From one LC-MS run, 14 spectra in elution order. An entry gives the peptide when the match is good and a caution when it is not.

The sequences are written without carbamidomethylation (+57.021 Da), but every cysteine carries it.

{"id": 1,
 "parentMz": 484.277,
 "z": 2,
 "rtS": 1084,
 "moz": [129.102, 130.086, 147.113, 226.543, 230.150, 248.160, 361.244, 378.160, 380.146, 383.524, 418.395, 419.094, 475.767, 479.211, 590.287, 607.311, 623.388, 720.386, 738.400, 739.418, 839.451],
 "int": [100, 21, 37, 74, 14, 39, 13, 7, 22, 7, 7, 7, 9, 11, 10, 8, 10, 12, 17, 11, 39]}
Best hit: KTDYVITK
How sure: 99%
Calculated mass: 966.5386 Da
Fragment ions: {"147.113": "y1", "248.160": "y2", "361.244": "y3", "738.400": "y6", "839.451": "y7", "230.150": "b2", "607.311": "b5", "720.386": "b6", "129.102": "y1-H2O", "130.086": "y1-NH3", "590.287": "b5-NH3", "475.767": "precursor-NH3²⁺", "380.146": "int TDY", "479.211": "int TDYV"}

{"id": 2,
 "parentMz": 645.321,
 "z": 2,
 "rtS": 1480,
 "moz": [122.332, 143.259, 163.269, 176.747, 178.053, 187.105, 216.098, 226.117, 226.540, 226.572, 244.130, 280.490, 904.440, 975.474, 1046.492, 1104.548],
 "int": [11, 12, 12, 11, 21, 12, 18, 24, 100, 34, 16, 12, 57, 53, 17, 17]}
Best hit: VSGAAGETAEIER
How sure: 90%
Calculated mass: 1288.6259 Da
Fragment ions: {"904.440": "y8", "975.474": "y9", "1046.492": "y10", "187.105": "b2", "244.130": "b3", "226.117": "b3-H2O", "216.098": "int SGA"}

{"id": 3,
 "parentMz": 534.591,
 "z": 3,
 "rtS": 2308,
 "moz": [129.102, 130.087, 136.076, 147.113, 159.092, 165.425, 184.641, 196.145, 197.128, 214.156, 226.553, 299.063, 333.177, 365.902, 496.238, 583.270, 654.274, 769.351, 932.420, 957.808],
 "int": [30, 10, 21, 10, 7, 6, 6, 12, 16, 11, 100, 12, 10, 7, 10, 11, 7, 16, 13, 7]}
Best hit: QIANDKYWSYGEK
How sure: 99%
Calculated mass: 1600.7522 Da
Fragment ions: {"147.113": "y1", "333.177": "y3", "496.238": "y4", "583.270": "y5", "769.351": "y6", "932.420": "y7", "129.102": "y1-H2O", "130.087": "y1-NH3", "214.156": "a2", "136.076": "imm. Y", "159.092": "imm. W"}

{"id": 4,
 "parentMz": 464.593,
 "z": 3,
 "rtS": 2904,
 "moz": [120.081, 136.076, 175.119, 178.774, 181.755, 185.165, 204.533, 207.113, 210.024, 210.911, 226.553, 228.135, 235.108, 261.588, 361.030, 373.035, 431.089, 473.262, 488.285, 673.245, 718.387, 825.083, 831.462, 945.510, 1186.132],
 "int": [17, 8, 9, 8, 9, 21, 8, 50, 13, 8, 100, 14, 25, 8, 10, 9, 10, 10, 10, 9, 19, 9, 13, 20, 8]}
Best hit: SFVINLTEQGKR
How sure: 99%
Calculated mass: 1390.7569 Da
Fragment ions: {"175.119": "y1", "488.285": "y4", "718.387": "y6", "831.462": "y7", "945.510": "y8", "473.262": "y8²⁺", "235.108": "b2", "207.113": "a2", "228.135": "int IN", "120.081": "imm. F"}

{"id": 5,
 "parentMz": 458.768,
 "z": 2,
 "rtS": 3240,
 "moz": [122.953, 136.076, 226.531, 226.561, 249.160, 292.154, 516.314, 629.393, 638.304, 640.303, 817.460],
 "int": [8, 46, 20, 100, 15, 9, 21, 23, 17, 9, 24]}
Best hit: VGMLLVER
How sure: 90%
Calculated mass: 915.5212 Da
Fragment ions: {"516.314": "y4", "629.393": "y5", "817.460": "y7"}

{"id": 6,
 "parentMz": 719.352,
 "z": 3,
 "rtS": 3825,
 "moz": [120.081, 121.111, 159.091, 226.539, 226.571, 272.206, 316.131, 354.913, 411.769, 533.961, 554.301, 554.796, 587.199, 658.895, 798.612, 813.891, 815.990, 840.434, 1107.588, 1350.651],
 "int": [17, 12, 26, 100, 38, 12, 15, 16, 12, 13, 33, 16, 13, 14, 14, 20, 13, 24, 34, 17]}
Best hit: LTWEFEGGEPAVSHENVVR
How sure: 60%
Not ruled out: another sequence or form (40%)
Fragment ions: {"840.434": "y7", "1107.588": "y10", "554.301": "y10²⁺", "1350.651": "y13", "813.891": "y15²⁺", "120.081": "imm. F", "159.091": "imm. W"}

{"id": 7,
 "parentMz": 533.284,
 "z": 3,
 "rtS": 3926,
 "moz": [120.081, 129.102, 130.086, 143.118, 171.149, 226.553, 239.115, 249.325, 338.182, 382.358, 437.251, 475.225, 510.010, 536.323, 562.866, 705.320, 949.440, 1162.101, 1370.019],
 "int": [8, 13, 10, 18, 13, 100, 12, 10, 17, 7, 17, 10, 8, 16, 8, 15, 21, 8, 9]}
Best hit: VVTHVLPFDQWEK
How sure: 90%
Calculated mass: 1596.8300 Da
Fragment ions: {"705.320": "y5", "949.440": "y7", "475.225": "y7²⁺", "437.251": "b4", "536.323": "b5", "129.102": "y1-H2O", "130.086": "y1-NH3", "171.149": "a2", "338.182": "int VTH", "120.081": "imm. F"}

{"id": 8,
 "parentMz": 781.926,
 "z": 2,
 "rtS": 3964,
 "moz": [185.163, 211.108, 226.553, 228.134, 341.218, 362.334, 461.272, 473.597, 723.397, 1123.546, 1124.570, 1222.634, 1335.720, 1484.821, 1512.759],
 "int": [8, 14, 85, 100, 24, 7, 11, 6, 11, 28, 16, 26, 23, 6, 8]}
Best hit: VQIVGDDLYVTNVK
How sure: 90%
Calculated mass: 1561.8352 Da
Fragment ions: {"461.272": "y4", "723.397": "y6", "1222.634": "y11", "1335.720": "y12", "228.134": "b2", "341.218": "b3", "211.108": "b2-NH3"}

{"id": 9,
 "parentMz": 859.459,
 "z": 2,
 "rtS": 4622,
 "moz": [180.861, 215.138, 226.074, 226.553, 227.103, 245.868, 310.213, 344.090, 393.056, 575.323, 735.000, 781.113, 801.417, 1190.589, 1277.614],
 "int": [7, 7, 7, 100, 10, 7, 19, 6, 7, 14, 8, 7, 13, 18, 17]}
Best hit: LTIISPEYPEPMISK
How sure: 90%
Calculated mass: 1716.9008 Da
Fragment ions: {"575.323": "y5", "801.417": "y7", "1190.589": "y10", "1277.614": "y11", "215.138": "b2", "310.213": "b3-H2O"}

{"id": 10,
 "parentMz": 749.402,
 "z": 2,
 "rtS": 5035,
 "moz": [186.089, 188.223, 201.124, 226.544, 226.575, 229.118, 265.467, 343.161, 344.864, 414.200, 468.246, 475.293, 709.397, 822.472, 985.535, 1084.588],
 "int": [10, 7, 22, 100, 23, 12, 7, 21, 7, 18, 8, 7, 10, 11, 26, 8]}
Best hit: DINAVYIYANTLK
How sure: 99%
Calculated mass: 1496.7875 Da
Fragment ions: {"475.293": "y4", "709.397": "y6", "822.472": "y7", "985.535": "y8", "1084.588": "y9", "229.118": "b2", "343.161": "b3", "414.200": "b4", "201.124": "a2", "186.089": "int NA"}

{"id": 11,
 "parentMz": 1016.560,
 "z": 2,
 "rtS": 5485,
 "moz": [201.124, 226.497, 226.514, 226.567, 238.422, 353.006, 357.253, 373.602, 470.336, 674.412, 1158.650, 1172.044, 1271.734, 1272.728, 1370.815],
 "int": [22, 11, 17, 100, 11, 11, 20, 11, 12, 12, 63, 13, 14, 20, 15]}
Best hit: TVFEGQVLPSNSVGFLPIK
How sure: 90%
Calculated mass: 2031.1041 Da
Fragment ions: {"357.253": "y3", "470.336": "y4", "674.412": "y6", "1158.650": "y11", "1271.734": "y12", "1370.815": "y13", "201.124": "b2", "1272.728": "y12 isotope"}

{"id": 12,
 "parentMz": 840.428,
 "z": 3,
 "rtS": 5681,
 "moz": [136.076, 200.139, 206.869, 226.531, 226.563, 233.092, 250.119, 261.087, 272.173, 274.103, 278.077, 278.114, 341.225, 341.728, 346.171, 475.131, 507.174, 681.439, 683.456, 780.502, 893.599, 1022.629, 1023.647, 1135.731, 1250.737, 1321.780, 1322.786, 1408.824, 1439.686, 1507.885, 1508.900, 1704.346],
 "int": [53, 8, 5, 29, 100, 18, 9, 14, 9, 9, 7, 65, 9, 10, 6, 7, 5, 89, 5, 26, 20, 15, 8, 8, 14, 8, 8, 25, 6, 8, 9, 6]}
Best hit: YNIDDEDFVSADLELVPALKPR
How sure: 99%
Calculated mass: 2518.2591 Da
Fragment ions: {"272.173": "y2", "681.439": "y6", "341.225": "y6²⁺", "780.502": "y7", "893.599": "y8", "1022.629": "y9", "1135.731": "y10", "1250.737": "y11", "1321.780": "y12", "1408.824": "y13", "1507.885": "y14", "278.114": "b2", "261.087": "b2-NH3", "250.119": "a2", "274.103": "int SAD", "475.131": "int DDED", "507.174": "int DEDF", "136.076": "imm. Y", "1322.786": "y12 isotope", "1508.900": "y14 isotope"}

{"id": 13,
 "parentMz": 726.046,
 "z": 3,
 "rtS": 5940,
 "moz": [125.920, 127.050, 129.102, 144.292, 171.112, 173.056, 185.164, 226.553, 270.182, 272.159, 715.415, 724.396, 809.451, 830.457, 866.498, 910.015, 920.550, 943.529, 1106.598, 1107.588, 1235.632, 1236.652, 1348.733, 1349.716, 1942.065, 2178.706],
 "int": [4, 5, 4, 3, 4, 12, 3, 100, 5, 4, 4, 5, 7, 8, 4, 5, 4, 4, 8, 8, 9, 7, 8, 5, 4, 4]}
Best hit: GDADSIAVVLEYLDQLRGNK
How sure: 90%
Calculated mass: 2175.1172 Da
Fragment ions: {"715.415": "y6", "830.457": "y7", "943.529": "y8", "1106.598": "y9", "1235.632": "y10", "1348.733": "y11", "724.396": "y12²⁺", "809.451": "y14²⁺", "173.056": "b2", "129.102": "y1-H2O", "270.182": "int AVV", "272.159": "int SIA"}

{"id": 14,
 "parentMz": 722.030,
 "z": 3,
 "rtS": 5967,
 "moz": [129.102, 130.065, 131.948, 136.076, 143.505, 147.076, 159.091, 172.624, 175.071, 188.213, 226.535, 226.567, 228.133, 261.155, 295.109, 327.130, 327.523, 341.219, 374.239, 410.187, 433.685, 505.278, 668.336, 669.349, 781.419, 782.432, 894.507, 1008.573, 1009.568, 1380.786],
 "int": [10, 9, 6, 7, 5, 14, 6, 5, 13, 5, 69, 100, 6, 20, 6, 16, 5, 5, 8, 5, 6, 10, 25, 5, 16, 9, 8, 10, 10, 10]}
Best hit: SSPDNPWTTAVNLIYMLNK
How sure: 90%
Calculated mass: 2163.0670 Da
Fragment ions: {"261.155": "y2", "374.239": "y3", "505.278": "y4", "668.336": "y5", "781.419": "y6", "894.507": "y7", "175.071": "b2", "129.102": "y1-H2O", "147.076": "a2", "327.130": "int PDN", "341.219": "int NLI", "136.076": "imm. Y", "159.091": "imm. W"}

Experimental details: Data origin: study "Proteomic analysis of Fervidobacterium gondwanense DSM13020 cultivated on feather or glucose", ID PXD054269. Taxon: Fervidobacterium gondwanense DSM 13020. Recorded for this sample: strain: DSM 13020; genome: CP126501. The digestion used trypsin. Note that the instrument was Orbitrap Exploris 480.